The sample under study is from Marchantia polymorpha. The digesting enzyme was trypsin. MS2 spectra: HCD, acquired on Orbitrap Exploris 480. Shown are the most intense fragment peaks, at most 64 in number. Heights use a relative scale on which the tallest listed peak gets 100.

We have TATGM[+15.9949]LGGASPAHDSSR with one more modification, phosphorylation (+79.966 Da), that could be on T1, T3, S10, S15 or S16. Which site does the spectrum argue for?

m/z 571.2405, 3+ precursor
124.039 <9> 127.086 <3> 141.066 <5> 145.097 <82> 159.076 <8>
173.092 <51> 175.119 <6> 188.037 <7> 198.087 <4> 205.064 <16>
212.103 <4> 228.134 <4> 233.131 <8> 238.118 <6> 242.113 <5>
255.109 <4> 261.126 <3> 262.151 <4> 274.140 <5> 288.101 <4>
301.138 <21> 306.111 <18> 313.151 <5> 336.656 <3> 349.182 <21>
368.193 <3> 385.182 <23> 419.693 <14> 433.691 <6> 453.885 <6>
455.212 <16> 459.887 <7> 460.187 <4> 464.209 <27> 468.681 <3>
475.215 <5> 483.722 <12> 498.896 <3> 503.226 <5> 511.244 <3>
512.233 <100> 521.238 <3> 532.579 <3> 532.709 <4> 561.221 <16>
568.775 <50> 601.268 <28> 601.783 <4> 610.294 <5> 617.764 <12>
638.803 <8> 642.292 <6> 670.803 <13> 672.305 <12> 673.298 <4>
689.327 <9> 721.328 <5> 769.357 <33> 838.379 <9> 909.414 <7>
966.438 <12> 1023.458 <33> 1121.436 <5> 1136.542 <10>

Modification at S10 explains y4 at 464.209, y5 at 601.268 and y7 at 769.357; modification at S15 does not. Ion(s) y4 at 464.209, y5 at 601.268 and y7 at 769.357: match for S10, no match for S16. Judged by y11++ at 561.221, y12++ at 617.764 and y11 at 1121.436, the fit is to S10 and not to T3. Localized to S10: TATGM[+15.9949]LGGAS[+79.9663]PAHDSSR.

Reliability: very strong, 99%
Explained peaks: 141.066 internal TG-H2O; 145.097 a2; 159.076 internal TG; 173.092 b2; 175.119 y1; 205.064 internal GM[+15.9949]; 228.134 internal LGG; 233.131 internal M[+15.9949]L-CO; 261.126 internal M[+15.9949]L; 262.151 y2; 274.140 b3; 288.101 internal TGM[+15.9949]-H2O; 301.138 y5++; 306.111 internal TGM[+15.9949]; 313.151 b4-H2O; 336.656 y6++; 349.182 y3; 385.182 y7++; 419.693 y8-H3PO4++; 455.212 y9-H3PO4++; 460.187 b5-H2O; 464.209 y4; 468.681 y8++; 483.722 y10-H3PO4++; 512.233 y11-H3PO4++; 532.709 y10++; 561.221 y11++; 568.775 y12-H3PO4++; 601.268 y5; 617.764 y12++; 642.292 y13-H3PO4++; 670.803 y14-H3PO4++; 672.305 y6; 721.328 y15-H3PO4++; 769.357 y7; 838.379 y8-H3PO4; 909.414 y9-H3PO4; 966.438 y10-H3PO4; 1023.458 y11-H3PO4; 1121.436 y11; 1136.542 y12-H3PO4